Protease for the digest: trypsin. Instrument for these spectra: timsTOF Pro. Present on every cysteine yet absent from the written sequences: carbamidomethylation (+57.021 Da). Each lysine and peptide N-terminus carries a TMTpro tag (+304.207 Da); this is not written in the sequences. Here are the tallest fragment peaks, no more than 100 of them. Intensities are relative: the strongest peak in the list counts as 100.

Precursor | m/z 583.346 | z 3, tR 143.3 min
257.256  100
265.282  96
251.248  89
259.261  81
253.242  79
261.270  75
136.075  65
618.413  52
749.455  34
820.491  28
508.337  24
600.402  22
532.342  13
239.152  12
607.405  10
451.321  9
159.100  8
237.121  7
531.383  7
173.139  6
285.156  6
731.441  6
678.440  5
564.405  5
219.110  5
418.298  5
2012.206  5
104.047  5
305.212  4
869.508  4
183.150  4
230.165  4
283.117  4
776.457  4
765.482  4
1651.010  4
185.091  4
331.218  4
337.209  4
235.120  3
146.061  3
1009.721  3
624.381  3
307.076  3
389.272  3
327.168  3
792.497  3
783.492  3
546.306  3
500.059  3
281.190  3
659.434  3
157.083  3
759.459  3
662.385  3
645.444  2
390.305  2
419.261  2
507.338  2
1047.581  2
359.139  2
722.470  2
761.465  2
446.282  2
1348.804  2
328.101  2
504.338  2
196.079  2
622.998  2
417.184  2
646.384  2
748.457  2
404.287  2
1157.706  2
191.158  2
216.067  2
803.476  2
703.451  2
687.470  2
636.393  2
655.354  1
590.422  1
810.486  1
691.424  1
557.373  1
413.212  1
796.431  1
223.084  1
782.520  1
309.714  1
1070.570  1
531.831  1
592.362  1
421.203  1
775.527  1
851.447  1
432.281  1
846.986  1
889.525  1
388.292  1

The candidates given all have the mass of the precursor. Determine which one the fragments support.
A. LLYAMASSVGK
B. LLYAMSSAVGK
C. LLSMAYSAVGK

C, which is LLSMAYSAVGK. Count the b and y ions that match: 6 for A, 8 for B and 11 for C.

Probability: 0.99
Peaks accounted for: 136.08 is imm(Y) | 618.41 is b(3) | 749.46 is b(4) | 820.49 is b(5) | 508.34 is y(2) | 600.40 is b(3)-H2O | 607.41 is y(3) | 451.32 is y(1) | 531.38 is b(2) | 731.44 is b(4)-H2O | 678.44 is y(4) | 418.30 is b(1) | 305.21 is whole tag | 765.48 is y(5) | 331.22 is y(4)-NH3++ | 792.50 is a(5) | 390.31 is a(1) | 748.46 is y(5)-NH3 | 590.42 is a(3) | 1070.57 is b(7)